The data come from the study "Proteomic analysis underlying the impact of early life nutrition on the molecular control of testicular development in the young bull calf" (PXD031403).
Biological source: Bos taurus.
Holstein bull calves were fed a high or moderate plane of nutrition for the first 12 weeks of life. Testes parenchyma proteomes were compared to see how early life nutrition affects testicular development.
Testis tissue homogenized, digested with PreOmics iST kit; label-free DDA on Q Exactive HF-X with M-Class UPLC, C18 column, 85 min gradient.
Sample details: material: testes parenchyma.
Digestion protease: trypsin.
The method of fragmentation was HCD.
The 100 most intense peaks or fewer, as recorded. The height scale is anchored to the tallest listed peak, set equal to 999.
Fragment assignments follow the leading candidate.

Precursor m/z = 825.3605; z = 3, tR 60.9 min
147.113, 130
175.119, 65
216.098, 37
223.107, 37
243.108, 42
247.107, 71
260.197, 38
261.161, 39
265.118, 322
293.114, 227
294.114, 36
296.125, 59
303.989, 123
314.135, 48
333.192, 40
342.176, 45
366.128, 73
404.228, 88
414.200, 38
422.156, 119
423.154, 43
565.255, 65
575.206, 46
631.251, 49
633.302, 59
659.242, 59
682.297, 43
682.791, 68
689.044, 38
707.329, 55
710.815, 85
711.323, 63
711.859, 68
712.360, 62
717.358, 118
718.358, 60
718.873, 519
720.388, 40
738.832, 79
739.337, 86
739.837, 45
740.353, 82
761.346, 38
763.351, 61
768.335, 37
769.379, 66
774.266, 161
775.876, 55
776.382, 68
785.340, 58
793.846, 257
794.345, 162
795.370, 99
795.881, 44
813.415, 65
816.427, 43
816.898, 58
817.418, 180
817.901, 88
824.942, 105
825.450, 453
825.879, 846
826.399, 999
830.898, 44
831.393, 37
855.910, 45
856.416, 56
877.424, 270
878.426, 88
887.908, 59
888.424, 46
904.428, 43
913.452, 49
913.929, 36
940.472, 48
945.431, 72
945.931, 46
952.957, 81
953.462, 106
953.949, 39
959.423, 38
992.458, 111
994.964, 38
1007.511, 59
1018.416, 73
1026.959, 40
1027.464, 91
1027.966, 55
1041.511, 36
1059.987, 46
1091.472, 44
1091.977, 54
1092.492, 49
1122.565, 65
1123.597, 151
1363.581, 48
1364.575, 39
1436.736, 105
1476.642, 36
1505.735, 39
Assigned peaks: y1 147.113 | a2 265.118 | b2 293.114 | b2 iso1 294.114 | int PTD-H2O 296.125 | int PTD 314.135 | y2 333.192 | y3 404.228 | int DNAI 414.200 | b3 422.156 | y11++ 682.297 | y6 717.358 | y6 iso1 718.358 | y12++ 738.832 | y12++ iso1 739.337 | y12++ iso2 739.837 | y13++ 795.370 | y14++ 830.898 | y14++ iso1 831.393 | y15++ 887.908 | y16++ 945.431 | y16++ iso1 945.931 | y17-CH4SO++ 994.964 | y17++ 1026.959 | y17++ iso1 1027.464 | y17++ iso2 1027.966 | y18++ 1091.472 | y18++ iso1 1091.977 | y11 1363.581 | y11 iso1 1364.575 | y12 1476.642
Peptide: YEEYDNAIITM(ox)M(ox)NHPTDAWK 0.99
Molecular formula: C108H156N26O37S2
Theoretical neutral mass: 2473.0566 Da
Precursor error: +1.2 ppm
Matched intensity: 24%
Bonds covered: 12 of 19
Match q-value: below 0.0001
Observed mass: 2473.060 Da
Order taken from the database: Y1-E2, T10-H14, P15-D17